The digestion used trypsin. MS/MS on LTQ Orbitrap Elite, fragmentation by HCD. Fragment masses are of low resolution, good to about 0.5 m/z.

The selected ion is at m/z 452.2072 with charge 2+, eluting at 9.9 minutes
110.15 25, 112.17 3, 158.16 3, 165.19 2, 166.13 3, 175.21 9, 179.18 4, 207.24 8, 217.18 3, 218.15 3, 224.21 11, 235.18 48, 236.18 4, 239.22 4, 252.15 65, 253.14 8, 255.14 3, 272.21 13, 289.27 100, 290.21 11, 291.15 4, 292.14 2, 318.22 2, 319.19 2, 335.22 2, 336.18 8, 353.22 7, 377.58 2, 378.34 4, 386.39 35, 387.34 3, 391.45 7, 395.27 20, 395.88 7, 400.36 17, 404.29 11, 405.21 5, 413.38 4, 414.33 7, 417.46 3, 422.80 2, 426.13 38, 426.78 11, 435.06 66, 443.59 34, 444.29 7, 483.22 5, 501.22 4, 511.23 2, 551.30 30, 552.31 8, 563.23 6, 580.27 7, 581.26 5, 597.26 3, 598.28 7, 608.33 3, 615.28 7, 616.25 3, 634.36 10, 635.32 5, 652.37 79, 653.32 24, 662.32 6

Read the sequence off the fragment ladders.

Neutral precursor mass: 902.400 Da, from m/z 452.2072 at charge 2+.

y-ion ladder, read starting at the C-terminus, from H2O plus a proton (19.018):
y1 175.21: +156.19 = R
y2 289.27: +114.06 = N
y3 404.29: +115.02 = D
y4 551.30: +147.01 = F
y5 652.37: +101.07 = T
Whole peptide (MH+) minus the last y ion: 251.04 = a gap that fits H + N (order open)

Take a proton (1.007) as the start and read the b series from the N-terminus:
b2 252.15: +251.14 = a gap that fits H + N (order open)
b3 353.22: +101.07 = T
b5 615.28: +262.06 = a gap that fits D + F, or D + M(+15.99), or M + M, or V + Y (order open)
From the last b ion up to MH+ less water: 270.12 = a gap that fits N + R (order open)

What the steps support is <251.14>TFDNR; they leave the rest open.

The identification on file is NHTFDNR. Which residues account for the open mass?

NH weighs 251.102, for the gap of 251.14.
Peptide mass: 902.399 Da (calculated).

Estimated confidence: near certain, 99%
Labelled peaks: 110.15: imm. H; 158.16: y(1)-NH3; 175.21: y(1); 224.21: a(2); 235.18: b(2)-NH3; 252.15: b(2); 272.21: y(2)-NH3; 289.27: y(2); 335.22: b(3)-H2O; 336.18: b(3)-NH3; 353.22: b(3); 395.27: y(6)^2+; 404.29: y(3); 443.59: prec-H2O^2+; 483.22: b(4)-NH3; 551.30: y(4); 552.31: y(4) iso1; 597.26: b(5)-H2O; 598.28: b(5)-NH3; 615.28: b(5); 616.25: b(5) iso1; 634.36: y(5)-H2O; 652.37: y(5); 653.32: y(5) iso1